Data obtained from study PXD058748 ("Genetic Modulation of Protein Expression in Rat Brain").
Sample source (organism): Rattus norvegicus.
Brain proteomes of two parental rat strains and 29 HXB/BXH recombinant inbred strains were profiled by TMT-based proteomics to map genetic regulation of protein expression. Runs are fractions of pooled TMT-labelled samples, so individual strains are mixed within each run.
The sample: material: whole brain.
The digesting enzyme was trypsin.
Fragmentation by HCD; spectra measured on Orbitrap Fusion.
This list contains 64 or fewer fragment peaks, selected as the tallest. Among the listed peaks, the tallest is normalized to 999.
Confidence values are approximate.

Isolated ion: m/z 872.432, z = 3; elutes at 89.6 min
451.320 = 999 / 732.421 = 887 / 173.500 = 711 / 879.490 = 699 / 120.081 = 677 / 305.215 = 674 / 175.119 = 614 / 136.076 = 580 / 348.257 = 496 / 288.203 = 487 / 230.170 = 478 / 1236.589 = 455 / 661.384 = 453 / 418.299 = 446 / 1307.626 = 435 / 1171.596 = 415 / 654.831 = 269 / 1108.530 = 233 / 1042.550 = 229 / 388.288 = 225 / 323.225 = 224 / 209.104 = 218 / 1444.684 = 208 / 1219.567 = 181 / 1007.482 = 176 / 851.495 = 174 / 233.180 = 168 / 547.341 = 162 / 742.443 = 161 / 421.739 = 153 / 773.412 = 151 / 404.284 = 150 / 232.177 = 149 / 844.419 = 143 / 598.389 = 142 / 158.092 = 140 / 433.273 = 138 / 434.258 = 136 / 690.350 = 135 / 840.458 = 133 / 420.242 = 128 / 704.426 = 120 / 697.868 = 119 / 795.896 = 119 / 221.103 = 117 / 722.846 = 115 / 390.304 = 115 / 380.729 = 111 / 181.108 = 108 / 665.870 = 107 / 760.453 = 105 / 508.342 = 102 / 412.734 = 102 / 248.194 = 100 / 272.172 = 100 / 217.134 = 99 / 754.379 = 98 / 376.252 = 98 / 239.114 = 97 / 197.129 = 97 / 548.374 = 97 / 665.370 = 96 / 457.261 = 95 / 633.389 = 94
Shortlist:
1. [+304.2071]-LENAFYEHAQTYYYTEIR (secure)
PTMs: a TMTpro tag on the N-terminus | Formula: C115[13C]7H172N26[15N]2O36 | Explained intensity: 61% | Bond coverage: 14 of 17 | Species: Rattus norvegicus
Annotation:
mz,ion
120.081,imm(F)
136.076,imm(Y)
158.092,y(1)-NH3+
175.119,y(1)+
181.108,int. HA-CO
209.104,int. HA
288.203,y(2)+
305.215,tag ion
390.304,a(1)+
418.299,b(1)+
547.341,b(2)+
633.389,a(3)+
654.831,b(8)++
661.384,b(3)+
690.350,b(9)++
704.426,a(4)+
722.846,y(11)++
732.421,b(4)+
754.379,b(10)++
795.896,b(11)-H2O++
844.419,y(6)+
851.495,a(5)+
879.490,b(5)+
1007.482,y(7)+
1042.550,b(6)+
1108.530,y(8)+
1171.596,b(7)+
1219.567,y(9)-NH3+
1236.589,y(9)+
1307.626,y(10)+
1444.684,y(11)+